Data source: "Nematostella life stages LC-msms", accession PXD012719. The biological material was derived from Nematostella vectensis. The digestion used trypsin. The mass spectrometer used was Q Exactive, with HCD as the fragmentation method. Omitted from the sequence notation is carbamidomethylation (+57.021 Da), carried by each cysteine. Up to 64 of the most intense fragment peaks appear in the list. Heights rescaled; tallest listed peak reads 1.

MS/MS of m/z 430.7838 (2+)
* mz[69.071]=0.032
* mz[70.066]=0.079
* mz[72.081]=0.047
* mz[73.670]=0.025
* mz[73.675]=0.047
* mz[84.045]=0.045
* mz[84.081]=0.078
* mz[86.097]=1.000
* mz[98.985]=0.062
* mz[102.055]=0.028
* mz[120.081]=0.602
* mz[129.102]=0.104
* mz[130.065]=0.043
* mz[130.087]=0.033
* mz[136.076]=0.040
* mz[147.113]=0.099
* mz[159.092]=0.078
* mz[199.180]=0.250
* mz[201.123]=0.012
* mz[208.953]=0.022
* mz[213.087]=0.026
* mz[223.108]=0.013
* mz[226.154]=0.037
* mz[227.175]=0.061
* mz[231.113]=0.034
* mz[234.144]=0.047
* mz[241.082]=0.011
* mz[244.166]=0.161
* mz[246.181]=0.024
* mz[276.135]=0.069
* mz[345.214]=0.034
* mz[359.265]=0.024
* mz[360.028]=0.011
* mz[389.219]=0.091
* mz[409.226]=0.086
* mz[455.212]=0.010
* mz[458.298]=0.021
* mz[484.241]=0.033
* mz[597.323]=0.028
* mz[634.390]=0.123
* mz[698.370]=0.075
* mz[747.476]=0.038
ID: ILFQLVK
Posterior probability: 0.99
Competing matches: none
Mods: none
Formula: C43H73N9O9
Cleavages seen: 6 of 6
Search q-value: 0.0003
Source protein: Mo25-like protein (NEMVEDRAFT_v1g185991, A7S5R7)
Protein's organism: Nematostella vectensis
Measured neutral mass: 859.553 Da
Labelled peaks:
72.081 → immonium V
84.045 → immonium Q-NH3
84.081 → immonium K-NH3
86.097 → immonium L/I
120.081 → immonium F
129.102 → y1-H2O
130.087 → y1-NH3
147.113 → y1
199.180 → a2
227.175 → b2
244.166 → y4²⁺
246.181 → y2
276.135 → FQ internal
359.265 → y3
389.219 → LFQ internal
634.390 → y5
747.476 → y6